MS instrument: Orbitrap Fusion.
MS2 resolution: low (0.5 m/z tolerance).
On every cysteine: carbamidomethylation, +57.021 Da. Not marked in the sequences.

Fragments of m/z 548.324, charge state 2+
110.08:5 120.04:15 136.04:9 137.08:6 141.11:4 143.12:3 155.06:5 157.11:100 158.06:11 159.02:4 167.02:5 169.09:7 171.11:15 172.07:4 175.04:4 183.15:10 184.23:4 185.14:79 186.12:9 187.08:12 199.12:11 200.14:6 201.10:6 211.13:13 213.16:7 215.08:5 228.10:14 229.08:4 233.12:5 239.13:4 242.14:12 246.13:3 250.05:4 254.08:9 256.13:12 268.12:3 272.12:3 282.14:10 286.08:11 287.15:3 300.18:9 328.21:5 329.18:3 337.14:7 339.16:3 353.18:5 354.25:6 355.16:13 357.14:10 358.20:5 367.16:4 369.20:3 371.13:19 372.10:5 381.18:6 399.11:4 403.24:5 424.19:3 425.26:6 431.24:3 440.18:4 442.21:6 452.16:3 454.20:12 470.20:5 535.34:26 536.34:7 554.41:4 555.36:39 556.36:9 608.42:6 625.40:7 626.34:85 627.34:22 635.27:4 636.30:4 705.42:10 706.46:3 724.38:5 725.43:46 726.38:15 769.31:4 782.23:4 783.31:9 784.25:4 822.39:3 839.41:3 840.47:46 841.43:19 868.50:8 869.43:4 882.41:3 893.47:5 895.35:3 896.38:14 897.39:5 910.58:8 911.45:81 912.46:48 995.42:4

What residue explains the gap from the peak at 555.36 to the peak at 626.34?
The distance between the peaks is 70.98, which fits the residue mass of alanine (A), 71.04.

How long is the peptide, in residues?
It contains 11 residues.

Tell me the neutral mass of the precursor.
Subtract 1.00728 from the m/z and multiply the result by 2: 1094.633 Da.

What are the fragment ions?
y2 +GR[Label:13C(6)15N(4)] (242.14), y3 +L (355.16), y4 +V (454.20), y5 +T (555.36), y6 +A (626.34), y7 +V (725.43), y8 +D (840.47), y9 +A (911.45), b3 +ALA (256.13), b4 +D (371.13), b5 +V (470.20), y3-18 (337.14), y6-18 (608.42), y8-18 (822.39), b4-18 (353.18), b5-18 (452.16), a2 (157.11), a3 (228.10), a5 (442.21), y1 or b2 (185.14), b4 iso1 (372.10), y5 iso1 (556.36), y6 iso1 (627.34), y7 iso1 (726.38), y8 iso1 (841.43), y9 iso1 (912.46)

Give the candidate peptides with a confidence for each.
ALADVATVLGR[Label:13C(6)15N(4)]
Confidence in the match: high
Other candidates: none